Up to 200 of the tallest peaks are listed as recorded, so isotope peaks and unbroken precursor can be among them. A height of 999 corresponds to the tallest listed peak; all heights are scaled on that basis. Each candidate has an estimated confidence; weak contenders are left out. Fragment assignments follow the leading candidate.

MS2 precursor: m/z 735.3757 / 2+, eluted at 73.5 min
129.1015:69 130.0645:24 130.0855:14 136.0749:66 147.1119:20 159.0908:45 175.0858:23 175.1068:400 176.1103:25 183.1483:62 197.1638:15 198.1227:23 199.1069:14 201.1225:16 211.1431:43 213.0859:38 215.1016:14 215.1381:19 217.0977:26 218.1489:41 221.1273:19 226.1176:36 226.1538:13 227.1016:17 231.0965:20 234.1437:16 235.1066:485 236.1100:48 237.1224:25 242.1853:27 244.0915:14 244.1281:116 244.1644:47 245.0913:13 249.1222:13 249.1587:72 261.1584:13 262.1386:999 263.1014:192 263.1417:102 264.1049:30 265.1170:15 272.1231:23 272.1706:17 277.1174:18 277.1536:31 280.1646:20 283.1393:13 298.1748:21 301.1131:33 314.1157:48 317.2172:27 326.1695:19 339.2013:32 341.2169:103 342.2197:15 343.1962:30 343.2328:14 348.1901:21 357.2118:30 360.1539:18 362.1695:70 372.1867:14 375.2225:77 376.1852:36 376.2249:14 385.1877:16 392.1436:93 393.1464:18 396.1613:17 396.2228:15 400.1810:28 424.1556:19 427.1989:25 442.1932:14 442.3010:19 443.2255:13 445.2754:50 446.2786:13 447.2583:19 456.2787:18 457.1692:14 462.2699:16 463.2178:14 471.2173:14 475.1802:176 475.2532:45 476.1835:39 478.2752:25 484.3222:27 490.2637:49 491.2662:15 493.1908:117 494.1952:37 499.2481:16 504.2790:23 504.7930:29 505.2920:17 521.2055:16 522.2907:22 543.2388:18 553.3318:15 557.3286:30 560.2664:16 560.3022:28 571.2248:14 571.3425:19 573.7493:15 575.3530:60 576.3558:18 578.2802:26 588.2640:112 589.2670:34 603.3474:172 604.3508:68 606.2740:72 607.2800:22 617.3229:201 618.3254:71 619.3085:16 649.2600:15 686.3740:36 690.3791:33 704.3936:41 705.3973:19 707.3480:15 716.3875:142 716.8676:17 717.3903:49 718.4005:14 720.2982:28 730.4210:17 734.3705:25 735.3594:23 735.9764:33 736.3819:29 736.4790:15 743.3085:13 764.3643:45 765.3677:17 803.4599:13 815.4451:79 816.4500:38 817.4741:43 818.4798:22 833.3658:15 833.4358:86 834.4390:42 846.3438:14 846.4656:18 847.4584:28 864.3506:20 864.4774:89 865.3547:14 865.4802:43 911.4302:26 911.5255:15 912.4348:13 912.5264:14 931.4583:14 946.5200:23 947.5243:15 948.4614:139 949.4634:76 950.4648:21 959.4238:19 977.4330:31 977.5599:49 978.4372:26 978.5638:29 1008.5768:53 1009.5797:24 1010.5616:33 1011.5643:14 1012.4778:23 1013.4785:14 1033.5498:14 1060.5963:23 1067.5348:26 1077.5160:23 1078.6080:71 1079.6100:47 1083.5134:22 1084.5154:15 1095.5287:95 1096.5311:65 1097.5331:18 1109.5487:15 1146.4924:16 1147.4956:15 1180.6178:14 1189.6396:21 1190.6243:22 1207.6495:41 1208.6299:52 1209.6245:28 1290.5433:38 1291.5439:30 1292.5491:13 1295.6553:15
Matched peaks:
129.1015 y1-H2O
130.0855 y1-NH3
147.1119 y1
213.0859 int. ET-H2O
215.1016 int. VD
215.1381 int. TL
231.0965 int. ET
235.1066 a2
236.1100 a2 isotope
242.1853 int. LK
244.1281 y2-H2O
245.0913 b2-H2O
249.1222 int. FE-CO
261.1584 int. FL
262.1386 y2
263.1014 b2
263.1417 y2 isotope
264.1049 b2 isotope
277.1174 int. FE
343.1962 int. KVD
343.2328 int. TLK
357.2118 y3-H2O
362.1695 int. VDF
375.2225 y3
376.1852 int. DFL
376.2249 y3 isotope
392.1436 b3
393.1464 b3 isotope
442.3010 int. TLKV
456.2787 int. LKVD
475.1802 b4-H2O
475.2532 int. VDFL
476.1835 b4-H2O isotope
490.2637 int. KVDF
491.2662 int. KVDF isotope
493.1908 b4
494.1952 b4 isotope
504.2790 y4-H2O
522.2907 y4
578.2802 a5
588.2640 b5-H2O
589.2670 b5-H2O isotope
606.2740 b5
607.2800 b5 isotope
619.3085 y5-H2O
833.4358 b7
834.4390 b7 isotope
846.4656 y7-H2O
847.4584 y7-NH3
864.4774 y7
865.4802 y7 isotope
948.4614 b8
949.4634 b8 isotope
950.4648 b8 2nd isotope
977.5599 y8
978.5638 y8 isotope
1060.5963 y9-H2O
1067.5348 a9
1077.5160 b9-H2O
1078.6080 y9
1079.6100 y9 isotope
1095.5287 b9
1096.5311 b9 isotope
1097.5331 b9 2nd isotope
1189.6396 y10-H2O
1207.6495 y10
Putative peptide: DFETLKVDFLS(fo)K
Probability correct: 0.80
Not ruled out: DFETLKVDFLSK(fo) (confidence 0.10)
The site of the modification is ambiguous.
Source protein: Glutathione S-transferase class-mu 26 kDa isozyme (P08515)
Taxon: Schistosoma japonicum
Measured neutral mass: 1468.737 Da

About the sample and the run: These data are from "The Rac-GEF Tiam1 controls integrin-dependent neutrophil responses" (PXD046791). The sample derives from Mus musculus. Sample details: material: neutrophils; treatment: fMLP; bait GST-Rac1-G15A; extract: GST-Rac1-G15A pull-down, high-pH reversed-phase fractions. Proteins were cut into peptides with trypsin. Fragmentation by HCD; spectra measured on Orbitrap Fusion Lumos.